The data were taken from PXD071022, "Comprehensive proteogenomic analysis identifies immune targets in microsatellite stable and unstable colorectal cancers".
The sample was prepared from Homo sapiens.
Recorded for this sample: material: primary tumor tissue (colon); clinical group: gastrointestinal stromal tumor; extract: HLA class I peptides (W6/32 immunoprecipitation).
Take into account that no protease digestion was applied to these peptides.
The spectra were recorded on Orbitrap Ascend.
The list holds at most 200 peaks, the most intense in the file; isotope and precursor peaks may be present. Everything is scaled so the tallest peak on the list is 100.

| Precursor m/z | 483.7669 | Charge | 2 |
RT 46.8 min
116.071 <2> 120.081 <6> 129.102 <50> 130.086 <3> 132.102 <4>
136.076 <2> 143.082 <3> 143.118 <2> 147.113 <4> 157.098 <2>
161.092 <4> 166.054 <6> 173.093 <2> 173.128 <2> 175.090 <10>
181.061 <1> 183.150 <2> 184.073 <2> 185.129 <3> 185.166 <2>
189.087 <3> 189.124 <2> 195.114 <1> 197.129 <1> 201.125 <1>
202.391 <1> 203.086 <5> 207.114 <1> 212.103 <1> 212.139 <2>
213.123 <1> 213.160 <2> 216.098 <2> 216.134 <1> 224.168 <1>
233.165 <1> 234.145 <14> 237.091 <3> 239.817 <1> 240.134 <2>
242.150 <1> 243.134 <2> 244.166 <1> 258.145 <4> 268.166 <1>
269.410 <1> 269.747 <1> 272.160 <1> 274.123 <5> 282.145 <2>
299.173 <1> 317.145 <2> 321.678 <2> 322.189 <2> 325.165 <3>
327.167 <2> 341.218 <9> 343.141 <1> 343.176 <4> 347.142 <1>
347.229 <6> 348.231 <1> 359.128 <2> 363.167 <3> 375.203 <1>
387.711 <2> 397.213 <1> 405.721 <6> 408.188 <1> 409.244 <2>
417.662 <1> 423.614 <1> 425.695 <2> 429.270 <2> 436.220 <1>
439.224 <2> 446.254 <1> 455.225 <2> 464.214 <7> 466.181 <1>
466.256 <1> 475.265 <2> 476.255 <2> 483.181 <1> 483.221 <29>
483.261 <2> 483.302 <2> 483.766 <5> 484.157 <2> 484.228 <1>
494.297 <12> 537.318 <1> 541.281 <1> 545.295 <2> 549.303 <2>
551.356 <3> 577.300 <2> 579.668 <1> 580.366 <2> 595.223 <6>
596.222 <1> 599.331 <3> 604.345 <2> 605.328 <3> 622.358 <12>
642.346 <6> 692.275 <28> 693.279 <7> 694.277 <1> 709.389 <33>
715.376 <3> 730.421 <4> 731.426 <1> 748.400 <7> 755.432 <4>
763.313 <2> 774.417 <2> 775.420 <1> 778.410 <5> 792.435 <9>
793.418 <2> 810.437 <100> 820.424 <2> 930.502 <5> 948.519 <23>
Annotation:
147.11 y1
234.15 y2
347.23 y3
494.30 y4
622.36 y5
709.39 y6
810.44 y7
405.72 y7++
157.10 b2
258.15 b3
820.42 b8
130.09 y1-NH3
216.13 y2-H2O
604.35 y5-H2O
605.33 y5-NH3
793.42 y7-NH3
397.21 y7-NH3++
446.25 y8-H2O++
240.13 b3-H2O
327.17 b4-H2O
455.23 b5-H2O
715.38 b7-H2O
129.10 a2
483.77 parent++
161.09 TS-CO internal
173.13 VT-CO internal
189.09 TS internal
201.13 VT internal
216.10 SQ internal
317.15 TSQ internal
363.17 SQF internal
464.21 TSQF internal
476.26 SQFI internal
120.08 imm F
348.23 y3 13C
Matches:
1. GVTSQFISK (secure)
Modifications: none
Elemental formula: C43H71N11O14
Theoretical neutral mass: 965.5182 Da
Precursor mass error: +1.1 ppm
Intensity explained: 51%
Backbone bonds with an ion: 7 of 8
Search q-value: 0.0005
Observed mass: 965.519 Da
Residues whose order the peaks leave open: G1-V2